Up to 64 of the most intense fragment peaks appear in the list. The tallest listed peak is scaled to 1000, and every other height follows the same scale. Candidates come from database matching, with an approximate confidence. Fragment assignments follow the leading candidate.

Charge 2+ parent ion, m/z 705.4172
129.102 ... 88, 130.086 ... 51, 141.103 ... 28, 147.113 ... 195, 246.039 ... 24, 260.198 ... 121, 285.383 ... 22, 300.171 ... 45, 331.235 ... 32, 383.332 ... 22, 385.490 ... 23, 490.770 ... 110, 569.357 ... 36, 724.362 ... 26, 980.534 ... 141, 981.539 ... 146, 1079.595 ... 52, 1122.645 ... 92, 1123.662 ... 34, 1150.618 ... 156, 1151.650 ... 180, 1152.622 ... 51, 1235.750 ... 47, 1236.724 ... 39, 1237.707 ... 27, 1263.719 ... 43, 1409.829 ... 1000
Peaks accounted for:
129.10	y1-H2O+
130.09	y1-NH3+
147.11	y1+
260.20	y2+
300.17	b2+
331.24	y3+
490.77	b8++
569.36	b4+
980.53	b8+
981.54	b8+ isotope
1079.60	b9+
1263.72	b11+
1409.83	precursor+
Proposed peptides: {"IWLRPGQEVAIK": "confident, 99%"}
Precursor error: +0.6 ppm
Share of listed intensity explained: 73%
Taxon: Trichoplusia ni
Stretches of unproven order: I1-W2, L3-R4, P5-E8

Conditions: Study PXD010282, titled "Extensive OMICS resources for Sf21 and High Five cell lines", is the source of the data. Species in the dataset: Spodoptera frugiperda and Trichoplusia ni. Recorded for this sample: strain: High Five; material: cells; extract: tryptic peptides, high pH reversed-phase prefractionated; method: MaxQuant Andromeda peak list, HCD FTMS. Digestion: trypsin. The peak lists were processed by MaxQuant, which moves fragments of known charge to their 1+ m/z.